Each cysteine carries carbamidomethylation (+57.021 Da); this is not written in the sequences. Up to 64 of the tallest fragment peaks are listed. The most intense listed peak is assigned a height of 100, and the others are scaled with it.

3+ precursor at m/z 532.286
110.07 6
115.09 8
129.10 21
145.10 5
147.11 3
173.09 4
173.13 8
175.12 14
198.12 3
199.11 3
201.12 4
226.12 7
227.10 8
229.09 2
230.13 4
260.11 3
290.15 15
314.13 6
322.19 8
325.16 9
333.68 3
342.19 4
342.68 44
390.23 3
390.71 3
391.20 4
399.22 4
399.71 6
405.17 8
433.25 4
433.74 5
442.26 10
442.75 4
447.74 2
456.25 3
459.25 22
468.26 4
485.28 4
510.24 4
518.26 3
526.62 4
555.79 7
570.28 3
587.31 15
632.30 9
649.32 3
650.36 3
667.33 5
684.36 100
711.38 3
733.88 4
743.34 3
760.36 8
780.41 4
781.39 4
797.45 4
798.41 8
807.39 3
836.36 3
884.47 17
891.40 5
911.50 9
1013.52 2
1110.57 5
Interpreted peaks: y5 684.36 | y5^2 342.68 | y3 459.25 | b2^2 129.10 | y7 884.47 | y4 587.31 | y1 175.12 | b8 911.50 | int PE 227.10 | b7 798.41 | int SL-CO 173.13 | y2 322.19 | y9^2 555.79 | int PQ 226.12 | immonium H 110.07 | b7^2 399.71 | int PES 314.13 | y5-NH3 667.33 | y9 1110.57 | y3^2 230.13 | b4 485.28 | b7-NH3^2 391.20 | y6^2 399.22 | y12^2 733.88 | int SL 201.12 | b7-NH3 781.39 | b4-NH3 468.26 | p-NH3^3 526.62 | b7-H2O 780.41 | y4-NH3 570.28 | b7-H2O^2 390.71 | int PE-CO 199.11 | b6 711.38 | b8^2 456.25 | int PQ-CO 198.12 | int NN 229.09 | y8 1013.52 | b8-NH3^2 447.74
Suggested sequence: KKNNPESLPQHFR (prob. 0.99)
Mods: none
Matched intensity: 74%
Protein's organism: Mus musculus
Observed mass: 1593.836 Da
Order taken from the database: none

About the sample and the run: The biological source of the sample is Mus musculus. Peptides were generated by digestion with trypsin. Measurements were performed with Q Exactive Plus as the instrument.